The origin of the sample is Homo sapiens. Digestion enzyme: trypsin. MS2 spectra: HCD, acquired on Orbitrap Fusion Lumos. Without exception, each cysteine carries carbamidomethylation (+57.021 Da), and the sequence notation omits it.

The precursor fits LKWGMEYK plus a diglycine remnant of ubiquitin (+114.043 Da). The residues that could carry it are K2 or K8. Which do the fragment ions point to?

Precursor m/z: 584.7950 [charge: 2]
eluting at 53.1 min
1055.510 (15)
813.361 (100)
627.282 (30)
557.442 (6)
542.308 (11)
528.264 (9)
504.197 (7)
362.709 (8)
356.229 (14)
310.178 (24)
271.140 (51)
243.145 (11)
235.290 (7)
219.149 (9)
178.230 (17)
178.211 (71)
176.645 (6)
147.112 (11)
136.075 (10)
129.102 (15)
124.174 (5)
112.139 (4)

Position of the modification: K2. Written out: LK(+114.04)WGMEYK. A fit to y2 at 310.178, y5 at 627.282 and y6 at 813.361 is obtained with K2 and not with K8.

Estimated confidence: 99%
What each peak is: 813.361 = y6; 627.282 = y5; 310.178 = y2; 129.102 = y1-H2O; 1055.510 = y7; 356.229 = b2; 147.112 = y1; 542.308 = b3; 136.075 = imm(Y)